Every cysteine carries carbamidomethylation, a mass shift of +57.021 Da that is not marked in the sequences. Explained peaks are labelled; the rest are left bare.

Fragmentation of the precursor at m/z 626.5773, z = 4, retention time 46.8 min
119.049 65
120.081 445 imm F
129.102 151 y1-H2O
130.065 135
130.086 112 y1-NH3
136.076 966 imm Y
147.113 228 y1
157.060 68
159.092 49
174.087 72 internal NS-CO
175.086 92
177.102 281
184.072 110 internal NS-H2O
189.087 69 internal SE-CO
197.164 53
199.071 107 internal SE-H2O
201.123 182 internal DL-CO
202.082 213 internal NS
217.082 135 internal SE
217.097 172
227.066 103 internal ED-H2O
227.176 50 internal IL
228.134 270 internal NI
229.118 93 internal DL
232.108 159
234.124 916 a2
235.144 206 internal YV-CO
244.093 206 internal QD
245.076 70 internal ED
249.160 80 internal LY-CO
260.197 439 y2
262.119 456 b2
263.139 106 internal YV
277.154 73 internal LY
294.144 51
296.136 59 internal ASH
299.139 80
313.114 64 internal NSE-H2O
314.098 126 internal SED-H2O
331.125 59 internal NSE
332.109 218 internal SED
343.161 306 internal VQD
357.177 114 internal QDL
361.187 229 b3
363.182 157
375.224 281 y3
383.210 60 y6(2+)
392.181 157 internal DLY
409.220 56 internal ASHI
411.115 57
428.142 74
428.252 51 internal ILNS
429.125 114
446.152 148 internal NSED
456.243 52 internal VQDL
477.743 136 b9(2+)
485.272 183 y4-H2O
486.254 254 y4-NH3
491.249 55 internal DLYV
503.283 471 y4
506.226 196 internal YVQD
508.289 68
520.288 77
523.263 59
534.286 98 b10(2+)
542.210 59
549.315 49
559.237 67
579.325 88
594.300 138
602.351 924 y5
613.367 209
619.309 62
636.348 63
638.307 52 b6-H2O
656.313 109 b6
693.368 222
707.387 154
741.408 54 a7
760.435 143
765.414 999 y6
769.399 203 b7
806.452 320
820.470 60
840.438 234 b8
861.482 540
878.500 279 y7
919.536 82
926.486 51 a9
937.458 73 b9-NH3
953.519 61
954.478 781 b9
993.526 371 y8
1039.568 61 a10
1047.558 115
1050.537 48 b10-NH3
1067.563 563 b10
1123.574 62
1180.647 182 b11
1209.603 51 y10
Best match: NFVASHIANILNSEDLYVQDLK - confident
Modifications: none
Molecular formula: C112H175N29O36
Precursor error: +1.9 ppm
Intensity explained: 77%
Bonds covered: 17 of 21
Neutral mass: 2502.280 Da
Order taken from the database: N1-F2, A4-H6, S13-E14

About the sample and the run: Enzyme: trypsin. Mass spectrometer: Q Exactive.